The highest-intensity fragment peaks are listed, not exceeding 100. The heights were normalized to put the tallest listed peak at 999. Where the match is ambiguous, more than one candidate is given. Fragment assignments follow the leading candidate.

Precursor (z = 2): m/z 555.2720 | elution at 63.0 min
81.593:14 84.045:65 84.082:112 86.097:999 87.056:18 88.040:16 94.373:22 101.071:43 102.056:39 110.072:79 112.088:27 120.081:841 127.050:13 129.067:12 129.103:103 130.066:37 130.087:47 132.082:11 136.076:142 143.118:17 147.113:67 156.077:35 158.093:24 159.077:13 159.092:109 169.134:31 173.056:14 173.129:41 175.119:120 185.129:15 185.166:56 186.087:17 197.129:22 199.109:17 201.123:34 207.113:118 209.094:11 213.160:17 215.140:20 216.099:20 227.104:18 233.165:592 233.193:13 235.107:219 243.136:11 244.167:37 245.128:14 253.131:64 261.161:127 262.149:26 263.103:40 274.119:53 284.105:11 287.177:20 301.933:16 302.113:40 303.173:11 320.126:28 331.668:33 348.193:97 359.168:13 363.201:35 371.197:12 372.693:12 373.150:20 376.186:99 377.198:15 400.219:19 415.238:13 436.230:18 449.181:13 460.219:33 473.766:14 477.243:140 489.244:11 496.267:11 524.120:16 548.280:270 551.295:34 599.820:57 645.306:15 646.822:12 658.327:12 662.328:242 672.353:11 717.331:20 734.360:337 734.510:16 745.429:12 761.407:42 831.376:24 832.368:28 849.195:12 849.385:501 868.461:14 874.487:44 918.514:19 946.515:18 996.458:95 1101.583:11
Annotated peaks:
  175.119 y1
  262.149 y2
  363.201 y3
  477.243 y4
  548.280 y5
  734.360 y6
  849.385 y7
  996.458 y8
  261.161 b2
  376.186 b3
  158.093 y1-NH3
  245.128 y2-NH3
  460.219 y4-NH3
  717.331 y6-NH3
  359.168 y6-NH3(2+)
  832.368 y7-NH3
  831.376 b7-NH3
  233.165 a2
  348.193 a3
  186.087 int AN
  216.099 int NT
  235.107 int FD-CO
  263.103 int FD
  274.119 int DW-CO
  302.113 int DW
  373.150 int DWA
  449.181 int FDW
  86.097 immonium L/I
  87.056 immonium N
  88.040 immonium D
  112.088 immonium R-NH3
  120.081 immonium F
  159.092 immonium W
First choice: LFDWANTSR
Est. probability: 0.99
Mods: none; Chemical formula: C50H72N14O15; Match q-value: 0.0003; Precursor neutral mass: 1108.529 Da; Order not fixed by the main ion series: none

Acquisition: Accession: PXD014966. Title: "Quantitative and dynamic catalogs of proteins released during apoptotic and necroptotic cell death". The biological source of the sample is Homo sapiens. Conditions of this sample: time: 7 h; method: label-free. The proteins were cleaved with trypsin. Fragmented by HCD.